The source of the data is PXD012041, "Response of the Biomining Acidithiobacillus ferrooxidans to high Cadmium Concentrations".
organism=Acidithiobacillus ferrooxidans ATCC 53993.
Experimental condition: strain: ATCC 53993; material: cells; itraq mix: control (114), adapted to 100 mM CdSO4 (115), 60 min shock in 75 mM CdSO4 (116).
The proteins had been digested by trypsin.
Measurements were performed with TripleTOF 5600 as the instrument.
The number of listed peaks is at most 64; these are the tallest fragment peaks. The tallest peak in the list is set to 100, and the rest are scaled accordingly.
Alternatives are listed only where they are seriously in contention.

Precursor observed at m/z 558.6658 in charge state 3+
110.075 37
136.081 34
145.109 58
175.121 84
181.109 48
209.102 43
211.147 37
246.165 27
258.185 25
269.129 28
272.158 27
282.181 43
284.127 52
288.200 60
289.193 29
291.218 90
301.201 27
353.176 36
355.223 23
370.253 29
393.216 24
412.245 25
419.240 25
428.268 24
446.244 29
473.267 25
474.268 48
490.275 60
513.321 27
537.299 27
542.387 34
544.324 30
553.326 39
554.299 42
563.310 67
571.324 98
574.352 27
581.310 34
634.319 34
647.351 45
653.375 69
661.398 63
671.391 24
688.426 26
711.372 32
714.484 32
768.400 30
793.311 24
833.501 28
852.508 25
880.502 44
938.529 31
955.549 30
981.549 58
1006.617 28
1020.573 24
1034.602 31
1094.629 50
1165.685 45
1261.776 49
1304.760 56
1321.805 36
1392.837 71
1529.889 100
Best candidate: [iTRAQ4plex]-HAPLLTGLRPGELR 0.90
Cleavages seen: 6 of 13
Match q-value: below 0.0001
Taxon: Acidithiobacillus ferrooxidans
Precursor neutral mass: 1672.976 Da
Peak labels:
571.324,y5
175.121,y1
1392.837,y13
661.398,y12^2
288.200,y2
145.109,cleaved tag
981.549,y9-NH3
1304.760,y12-NH3
284.127,int PGE
1094.629,y10-NH3
474.268,y4
880.502,y8-NH3
282.181,int APL
554.299,y5-NH3
1321.805,y12
412.245,y7-NH3^2